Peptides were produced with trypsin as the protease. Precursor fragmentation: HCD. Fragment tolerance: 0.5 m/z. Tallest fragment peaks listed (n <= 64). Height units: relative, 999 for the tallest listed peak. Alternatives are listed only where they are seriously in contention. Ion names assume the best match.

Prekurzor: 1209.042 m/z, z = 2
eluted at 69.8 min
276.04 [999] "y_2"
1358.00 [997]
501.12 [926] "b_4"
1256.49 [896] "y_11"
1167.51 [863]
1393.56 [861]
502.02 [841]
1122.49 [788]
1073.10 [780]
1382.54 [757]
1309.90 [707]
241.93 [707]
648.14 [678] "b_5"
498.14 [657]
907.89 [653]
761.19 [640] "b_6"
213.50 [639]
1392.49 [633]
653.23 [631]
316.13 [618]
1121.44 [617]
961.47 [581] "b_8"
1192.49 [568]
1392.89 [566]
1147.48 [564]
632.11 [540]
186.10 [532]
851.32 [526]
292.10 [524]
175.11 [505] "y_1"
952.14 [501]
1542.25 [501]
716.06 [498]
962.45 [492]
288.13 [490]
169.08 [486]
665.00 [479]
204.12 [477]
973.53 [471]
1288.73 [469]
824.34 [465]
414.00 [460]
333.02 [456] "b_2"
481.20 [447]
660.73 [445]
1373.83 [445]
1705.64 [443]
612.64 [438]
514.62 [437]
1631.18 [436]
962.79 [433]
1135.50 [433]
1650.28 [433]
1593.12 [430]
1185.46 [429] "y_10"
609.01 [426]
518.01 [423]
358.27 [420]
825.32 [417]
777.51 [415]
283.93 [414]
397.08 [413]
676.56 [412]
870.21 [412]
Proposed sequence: (+57.02)-C(+57.02)DPAFLSITVAPENYM(+15.99)GSDTR - low, 40%
Observed mass: 2416.069 Da